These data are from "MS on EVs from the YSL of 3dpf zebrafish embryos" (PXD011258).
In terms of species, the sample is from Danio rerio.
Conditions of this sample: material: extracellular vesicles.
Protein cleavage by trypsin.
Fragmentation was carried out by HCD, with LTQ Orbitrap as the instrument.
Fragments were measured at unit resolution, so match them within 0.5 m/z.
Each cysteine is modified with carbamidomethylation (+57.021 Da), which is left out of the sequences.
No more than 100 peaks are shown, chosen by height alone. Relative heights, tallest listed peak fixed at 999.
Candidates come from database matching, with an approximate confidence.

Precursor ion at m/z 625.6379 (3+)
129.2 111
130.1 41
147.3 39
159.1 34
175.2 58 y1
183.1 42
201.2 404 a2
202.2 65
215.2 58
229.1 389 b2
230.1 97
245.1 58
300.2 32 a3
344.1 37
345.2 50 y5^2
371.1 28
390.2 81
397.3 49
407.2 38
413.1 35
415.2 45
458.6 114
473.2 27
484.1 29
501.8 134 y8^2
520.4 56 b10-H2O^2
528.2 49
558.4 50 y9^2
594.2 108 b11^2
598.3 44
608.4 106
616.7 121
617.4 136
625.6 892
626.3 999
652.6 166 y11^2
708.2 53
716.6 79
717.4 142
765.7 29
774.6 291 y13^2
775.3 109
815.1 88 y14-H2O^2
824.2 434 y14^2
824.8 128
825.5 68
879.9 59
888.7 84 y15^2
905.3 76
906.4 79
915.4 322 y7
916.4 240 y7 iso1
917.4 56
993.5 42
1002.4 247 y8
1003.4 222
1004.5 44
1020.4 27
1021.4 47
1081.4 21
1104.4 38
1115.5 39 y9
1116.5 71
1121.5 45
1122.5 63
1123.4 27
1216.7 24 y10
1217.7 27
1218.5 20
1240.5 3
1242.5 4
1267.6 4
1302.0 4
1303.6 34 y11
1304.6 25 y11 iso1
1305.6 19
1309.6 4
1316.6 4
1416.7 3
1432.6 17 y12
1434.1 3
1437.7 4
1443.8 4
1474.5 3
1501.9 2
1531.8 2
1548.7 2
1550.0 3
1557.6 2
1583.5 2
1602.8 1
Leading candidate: VEVDESTLSPEEQKER, 99%
Modifications: none | Precursor mass error: +0.7 ppm | Bonds covered: 11 of 15 | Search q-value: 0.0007 | Source protein: Splicing factor 3B subunit 1 (sf3b1, F1QQZ1) | Protein positions: 491-506 | Organism: Danio rerio